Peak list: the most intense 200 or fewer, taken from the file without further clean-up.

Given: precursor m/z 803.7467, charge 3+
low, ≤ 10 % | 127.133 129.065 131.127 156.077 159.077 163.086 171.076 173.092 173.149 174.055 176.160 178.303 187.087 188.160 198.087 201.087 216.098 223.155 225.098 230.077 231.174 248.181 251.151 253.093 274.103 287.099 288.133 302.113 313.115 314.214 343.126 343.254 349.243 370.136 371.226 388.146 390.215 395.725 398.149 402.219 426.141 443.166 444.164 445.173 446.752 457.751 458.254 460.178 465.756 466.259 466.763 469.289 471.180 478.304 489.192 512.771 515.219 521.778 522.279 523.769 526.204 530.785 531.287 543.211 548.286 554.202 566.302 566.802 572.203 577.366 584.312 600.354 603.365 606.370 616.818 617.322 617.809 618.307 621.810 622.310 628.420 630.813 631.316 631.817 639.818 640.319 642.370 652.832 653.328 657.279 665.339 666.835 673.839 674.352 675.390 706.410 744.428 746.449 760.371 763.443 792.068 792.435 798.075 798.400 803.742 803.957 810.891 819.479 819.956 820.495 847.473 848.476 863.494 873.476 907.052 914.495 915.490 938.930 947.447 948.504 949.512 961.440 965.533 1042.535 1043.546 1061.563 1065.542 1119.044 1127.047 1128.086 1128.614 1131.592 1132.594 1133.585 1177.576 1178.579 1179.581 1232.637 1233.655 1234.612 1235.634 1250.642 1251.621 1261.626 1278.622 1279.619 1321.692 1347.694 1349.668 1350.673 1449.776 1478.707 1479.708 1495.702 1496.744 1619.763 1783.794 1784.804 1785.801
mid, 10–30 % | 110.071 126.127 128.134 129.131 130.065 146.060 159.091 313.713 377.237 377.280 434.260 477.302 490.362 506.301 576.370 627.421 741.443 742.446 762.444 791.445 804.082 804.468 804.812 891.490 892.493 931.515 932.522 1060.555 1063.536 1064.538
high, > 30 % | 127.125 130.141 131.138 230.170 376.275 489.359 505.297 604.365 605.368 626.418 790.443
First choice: [TMT6plex]-FGAVWTGDNTAEW[Trp->Kynurenin]DHLK[TMT6plex]
Conf.: 90%
Mods: a TMT 6/10/11-plex tag on the N-terminus, oxidation to kynurenine on W13 and a TMT 6/10/11-plex tag on K17; Molecular formula: C104[13C]8H163N25[15N]2O32; Calculated monoisotopic mass: 2408.2167 Da; Error: +0.7 ppm; Bond coverage: 16 of 16; Stretches of unproven order: none
Fragment matches:
110.07: H immonium
126.13: reporter ion
127.13: reporter ion
127.13: reporter ion
128.13: reporter ion
129.07: int GA
129.13: reporter ion
130.14: reporter ion
131.14: reporter ion
159.08: int TG
159.09: W immonium
173.09: int TA
198.09: int NT-18
201.09: int AE
216.10: int NT
223.16: int HL-28
225.10: int DH-28
230.08: int DN
230.17: whole tag
231.17: whole tag M+1
251.15: int HL
253.09: int DH
274.10: int TGD
287.10: int GDN
288.13: int WT
313.71: y3^2
314.21: y3^2 M+1
349.24: a1
371.23: y4^2
376.28: y1
377.24: b1
377.28: y1 M+1
388.15: int TGDN
434.26: b2
443.17: int W[Trp->Kynurenin]DH
457.75: y5-17^2
458.25: y5-17^2 M+1
460.18: int WTGD
466.26: y5^2
466.76: y5^2 M+1
477.30: a3
478.30: a3 M+1
489.36: y2
490.36: y2 M+1
505.30: b3
506.30: b3 M+1
521.78: y6-18^2
522.28: y6-18^2 M+1
530.79: y6^2
531.29: y6^2 M+1
566.30: y7^2
566.80: y7^2 M+1
576.37: a4
604.37: b4
605.37: b4 M+1
606.37: b4 M+2
616.82: y8^2
617.32: y8^2 M+1
626.42: y3
627.42: y3 M+1
628.42: y3 M+2
665.34: y9-17^2
673.84: y9^2
741.44: y4
742.45: y4 M+1
762.44: a5
763.44: a5 M+1
790.44: b5
791.45: b5 M+1
798.08: precursor-17^3
803.74: precursor^3
863.49: a6
873.48: b6-18
891.49: b6
892.49: b6 M+1
914.50: y5-17
915.49: y5-17 M+1
931.52: y5
932.52: y5 M+1
948.50: b7
949.51: b7 M+1
1042.54: y6-18
1043.55: y6-18 M+1
1060.56: y6
1061.56: y6 M+1
1063.54: b8
1064.54: b8 M+1
1065.54: b8 M+2
1131.59: y7
1132.59: y7 M+1
1177.58: b9
1178.58: b9 M+1
1179.58: b9 M+2
1232.64: y8
1278.62: b10
1279.62: b10 M+1
1349.67: b11
1350.67: b11 M+1
1478.71: b12
1479.71: b12 M+1
1619.76: y12
1783.79: b14
1784.80: b14 M+1
1785.80: b14 M+2

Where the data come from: The study's record names Homo sapiens and Mus musculus. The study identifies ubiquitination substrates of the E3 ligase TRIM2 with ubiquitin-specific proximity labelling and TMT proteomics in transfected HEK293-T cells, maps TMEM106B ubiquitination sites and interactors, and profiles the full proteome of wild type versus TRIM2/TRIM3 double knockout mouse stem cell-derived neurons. Recorded for this sample: method: TMT isobaric labelling, high pH reversed-phase fractionation, nanoLC-MS/MS DDA; fraction: fraction 3. Protein digestion was performed with trypsin. Precursors were fragmented using HCD.